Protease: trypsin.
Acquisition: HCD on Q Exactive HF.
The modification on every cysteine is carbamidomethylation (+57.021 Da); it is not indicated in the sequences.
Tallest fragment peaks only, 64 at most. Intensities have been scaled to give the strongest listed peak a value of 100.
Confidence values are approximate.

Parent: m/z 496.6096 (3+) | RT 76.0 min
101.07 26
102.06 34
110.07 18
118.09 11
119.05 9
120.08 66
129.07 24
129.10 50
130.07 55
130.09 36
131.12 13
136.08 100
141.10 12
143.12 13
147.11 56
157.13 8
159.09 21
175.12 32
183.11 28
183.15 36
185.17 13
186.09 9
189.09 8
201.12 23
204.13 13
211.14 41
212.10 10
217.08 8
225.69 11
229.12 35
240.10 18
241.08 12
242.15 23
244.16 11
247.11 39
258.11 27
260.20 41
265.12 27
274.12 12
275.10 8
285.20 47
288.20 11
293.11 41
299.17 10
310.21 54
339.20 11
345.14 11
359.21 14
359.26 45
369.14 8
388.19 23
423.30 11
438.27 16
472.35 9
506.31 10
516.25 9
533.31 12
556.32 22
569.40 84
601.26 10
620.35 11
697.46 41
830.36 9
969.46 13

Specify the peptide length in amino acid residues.
Residue count: 13.

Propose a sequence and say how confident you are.
EYIQEQGAPIVIK
Confidence: very high

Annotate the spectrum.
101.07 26 immonium Q
102.06 34 a1
110.07 18 ?
118.09 11 ?
119.05 9 ?
120.08 66 ?
129.07 24 ?
129.10 50 y1-H2O
130.07 55 ?
130.09 36 y1-NH3
131.12 13 ?
136.08 100 immonium Y
141.10 12 ?
143.12 13 ?
147.11 56 y1
157.13 8 ?
159.09 21 ?
175.12 32 ?
183.11 28 ?
183.15 36 ?
185.17 13 ?
186.09 9 ?
189.09 8 ?
201.12 23 ?
204.13 13 ?
211.14 41 ?
212.10 10 ?
217.08 8 ?
225.69 11 ?
229.12 35 ?
240.10 18 ?
241.08 12 ?
242.15 23 ?
244.16 11 ?
247.11 39 ?
258.11 27 ?
260.20 41 y2
265.12 27 a2
274.12 12 ?
275.10 8 b2-H2O
285.20 47 y5²⁺
288.20 11 ?
293.11 41 b2
299.17 10 ?
310.21 54 int. PIV
339.20 11 int. GAPI
345.14 11 ?
359.21 14 ?
359.26 45 y3
369.14 8 ?
388.19 23 b3-H2O
423.30 11 int. PIVI
438.27 16 ?
472.35 9 y4
506.31 10 ?
516.25 9 b4-H2O
533.31 12 ?
556.32 22 ?
569.40 84 y5
601.26 10 ?
620.35 11 ?
697.46 41 y7
830.36 9 b7-H2O
969.46 13 ?